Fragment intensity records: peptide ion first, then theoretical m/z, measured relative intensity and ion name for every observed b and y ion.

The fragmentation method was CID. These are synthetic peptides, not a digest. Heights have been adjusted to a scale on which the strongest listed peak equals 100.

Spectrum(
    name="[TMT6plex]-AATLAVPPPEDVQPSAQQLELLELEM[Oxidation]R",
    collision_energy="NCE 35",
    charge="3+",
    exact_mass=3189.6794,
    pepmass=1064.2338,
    MZ=[372.24,451.20,473.29,564.28,586.38,657.41,693.32,744.89,756.48,788.41,806.41,836.93,853.53,900.96,919.49,1008.01,1047.64,1048.53,1072.53,1121.06,1161.62,1169.58,1176.68,1218.11,1267.64,1289.68,1291.71,1303.16,1359.70,1390.78,1410.23,1417.74,1518.84,1672.86,1800.92],
    height=[1,5,6,6,8,18,14,2,100,1,7,39,2,5,8,8,5,5,1,2,3,1,2,86,4,3,2,5,8,6,2,3,18,12,2],
    label=["b2","y3","b3","y4","b4","b5","y5","y12++","b6","y13++","y6","y14++","b7","y15++","y7","y17++","b9","y8","y18++","y19++","y9","y20++","b10","y21++","y22++","y10","b11","y23++","y24++","b12","y25++","y11","b13","y14","y15"]
)

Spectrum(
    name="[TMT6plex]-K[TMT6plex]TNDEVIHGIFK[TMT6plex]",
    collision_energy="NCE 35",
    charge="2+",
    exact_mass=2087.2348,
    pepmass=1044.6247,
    MZ=[376.28,523.34,573.33,586.36,587.43,629.87,636.43,643.87,688.48,693.45,698.40,700.89,726.91,751.41,783.46,802.52,830.51,856.99,917.55,943.59,1046.59,1145.66,1171.70,1258.74,1286.73,1395.80,1400.77,1452.82,1501.82,1565.91,1712.97],
    height=[28,35,7,3,15,7,13,7,4,53,1,6,15,1,9,13,47,15,100,24,7,31,59,40,10,28,6,13,18,19,13],
    label=["y1","y2","b6++","y8++","b1","b7++","y3","y9++","b2","y4","b8++","y10++","b9++","y11++","b10++","b3","y5","b11++","b4","y6","b5","b6","y8","b7","y9","b8","y10","b9","y11","b10","b11"]
)

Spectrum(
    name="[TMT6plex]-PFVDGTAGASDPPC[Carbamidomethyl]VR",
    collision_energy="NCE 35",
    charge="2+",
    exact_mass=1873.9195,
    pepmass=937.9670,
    MZ=[474.29,573.36,628.32,688.39,846.46,917.49,974.51,1045.55,1187.55,1247.61],
    height=[1,2,100,16,2,2,1,2,6,87],
    label=["b2","b3","y5","b4","b6","b7","b8","b9","y12","b11"]
)

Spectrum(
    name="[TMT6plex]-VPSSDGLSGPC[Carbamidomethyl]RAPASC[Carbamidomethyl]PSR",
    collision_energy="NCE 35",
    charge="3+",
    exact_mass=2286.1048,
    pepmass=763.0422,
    MZ=[329.24,359.20,387.68,519.23,606.27,629.79,658.30,677.30,701.82,715.38,721.87,772.40,774.36,786.87,841.43,845.39,885.49,887.90,931.42,964.96,972.52,979.94,1029.54,1057.00],
    height=[17,1,1,1,1,2,3,1,2,23,6,3,9,87,2,8,5,2,2,8,9,100,6,4],
    label=["b1","y3","y7++","y4","y5","y11++","y12++","y6","y13++","b5","b12++","b6","y7","y15++","b15++","y8","b7","y17++","y18++","b17++","b8","y19++","b9","b19++"]
)

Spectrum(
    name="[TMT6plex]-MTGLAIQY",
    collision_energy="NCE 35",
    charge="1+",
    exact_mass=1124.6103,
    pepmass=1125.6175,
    MZ=[361.21,462.26,519.28,632.36,703.40,765.41,816.49,944.54],
    height=[5,9,21,53,100,2,91,77],
    label=["b1","b2","b3","b4","b5","y7","b6","b7"]
)

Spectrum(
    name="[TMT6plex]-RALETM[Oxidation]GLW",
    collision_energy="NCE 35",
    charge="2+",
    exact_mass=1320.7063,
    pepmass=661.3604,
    MZ=[205.10,318.18,350.22,375.20,386.27,400.75,457.31,474.26,502.77,559.32,570.39,623.29,699.44,800.48,947.52,1004.54,1117.62],
    height=[4,4,4,1,5,4,2,6,29,100,6,4,14,3,4,6,12],
    label=["y1","y2","b4++","y3","b1","b5++","b2","b6++","b7++","b8++","b3","y5","b4","b5","b6","b7","b8"]
)

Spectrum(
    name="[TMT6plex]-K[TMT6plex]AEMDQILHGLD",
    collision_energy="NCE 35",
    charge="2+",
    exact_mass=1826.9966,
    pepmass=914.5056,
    MZ=[441.21,554.29,581.32,587.43,637.86,658.47,667.38,694.40,762.93,787.51,791.44,795.44,847.99,918.55,1033.58,1041.50,1161.63,1170.55,1241.58,1274.72,1387.80],
    height=[20,7,42,7,36,3,2,98,73,10,100,10,82,2,52,3,15,1,3,31,51],
    label=["y4","y5","b6++","b1","b7++","b2","y6","b8++","b9++","b3","b10++","y7","b11++","b4","b5","y9","b6","y10","y11","b7","b8"]
)

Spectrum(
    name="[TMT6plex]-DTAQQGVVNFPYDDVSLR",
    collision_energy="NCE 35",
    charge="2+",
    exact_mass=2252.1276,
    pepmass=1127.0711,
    MZ=[345.20,375.24,446.24,474.30,517.28,589.33,645.34,662.83,704.36,712.36,773.40,830.42,867.42,868.93,904.45,929.49,954.98,964.47,1028.56,1111.54,1142.60,1225.58,1289.67,1324.65,1423.72,1480.74,1549.78,1608.80,1664.81,1736.86,1779.84,1807.90,1878.91,1908.95,1965.94],
    height=[11,7,13,69,13,57,35,6,11,2,39,50,6,2,4,74,4,100,57,30,46,50,61,57,13,35,4,7,31,6,44,6,6,13,2],
    label=["b1","y3","b2","y4","b3","y5","b4","y11++","y6","y12++","b5","b6","y7","y15++","y16++","b7","y17++","y8","b8","y9","b9","y10","b10","y11","y12","y13","b12","y14","b13","y15","b14","y16","b15","y17","b16"]
)

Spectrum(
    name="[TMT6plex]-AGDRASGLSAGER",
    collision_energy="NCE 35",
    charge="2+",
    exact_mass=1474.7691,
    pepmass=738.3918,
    MZ=[301.21,345.18,358.23,361.18,422.73,432.22,473.26,479.27,502.27,519.25,558.30,559.78,586.81,588.29,629.36,632.34,651.34,689.36,700.39,776.39,787.43,844.45,847.43,957.53,1003.53,1044.56,1115.60,1118.55,1172.62,1175.58,1301.66],
    height=[3,2,3,3,5,3,100,3,40,5,5,3,6,10,11,10,33,14,8,6,3,2,25,5,24,3,5,2,3,2,36],
    label=["b1","y7++","b2","y3","b7++","y4","b3","b8++","y10++","y5","b10++","y11++","b11++","y12++","b4","y6","b12++","y7","b5","y8","b6","b7","y9","b8","y10","b9","b10","y11","b11","y12","b12"]
)

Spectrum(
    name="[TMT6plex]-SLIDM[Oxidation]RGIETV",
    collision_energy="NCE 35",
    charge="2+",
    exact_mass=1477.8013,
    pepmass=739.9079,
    MZ=[317.20,430.29,481.27,543.37,566.32,630.84,658.40,681.37,821.42,936.45,1049.53,1131.64,1162.61,1260.68],
    height=[2,4,3,5,3,22,100,12,54,3,2,1,1,1],
    label=["b1","b2","b6++","b3","b8++","b9++","b4","b10++","y7","y8","y9","b8","y10","b9"]
)

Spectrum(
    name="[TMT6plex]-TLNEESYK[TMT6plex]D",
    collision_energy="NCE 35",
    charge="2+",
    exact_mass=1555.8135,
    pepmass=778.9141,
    MZ=[331.22,444.30,491.30,500.25,557.27,558.34,654.37,687.39,712.40,741.40,816.43,870.44,903.46,999.48,1066.53,1113.53,1226.61],
    height=[6,7,8,1,4,8,14,15,100,20,13,10,5,9,5,11,8],
    label=["b1","b2","y2","y6++","y7++","b3","y3","b4","b8++","y4","b5","y5","b6","y6","b7","y7","y8"]
)

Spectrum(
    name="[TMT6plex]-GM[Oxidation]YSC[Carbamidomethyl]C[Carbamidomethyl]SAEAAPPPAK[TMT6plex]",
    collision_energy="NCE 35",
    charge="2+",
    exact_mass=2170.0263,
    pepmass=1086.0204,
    MZ=[376.28,544.37,641.42,738.47,809.51,844.35,880.55,1009.59,1162.45,1291.50,1327.69,1362.53,1433.57,1530.62],
    height=[5,14,22,100,12,2,7,3,3,7,2,12,60,2],
    label=["y1","y3","y4","y5","y6","b5","y7","y8","b8","b9","y11","b10","b11","b12"]
)

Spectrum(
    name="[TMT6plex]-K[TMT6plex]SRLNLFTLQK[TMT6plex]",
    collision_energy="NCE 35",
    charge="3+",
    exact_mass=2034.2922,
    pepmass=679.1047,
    MZ=[294.22,337.73,359.74,376.28,415.78,433.27,472.33,489.81,504.33,529.35,546.83,585.89,587.43,603.38,617.42,659.42,681.43,709.95,718.47,724.94,766.49,830.56,865.53,943.65,978.62,1057.69,1092.66,1170.77,1205.75,1317.84,1418.89,1531.97],
    height=[6,6,4,82,16,4,10,4,68,40,4,20,20,6,62,68,2,42,70,24,46,100,54,10,14,6,10,4,12,8,2,2],
    label=["b1++","b2++","y4++","y1","b3++","y5++","b4++","y6++","y2","b5++","y7++","b6++","b1","y8++","y3","b7++","y9++","b8++","y4","y10++","b9++","b3","y5","b4","y6","b5","y7","b6","y8","b7","b8","b9"]
)

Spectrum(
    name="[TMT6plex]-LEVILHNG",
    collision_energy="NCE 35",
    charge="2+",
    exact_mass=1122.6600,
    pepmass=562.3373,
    MZ=[190.08,327.14,343.25,440.23,467.80,472.30,524.82,553.31,571.37,652.38,684.45,797.53,934.59],
    height=[3,19,2,8,66,6,100,85,8,2,33,89,8],
    label=["y2","y3","b1","y4","b6++","b2","b7++","y5","b3","y6","b4","b5","b6"]
)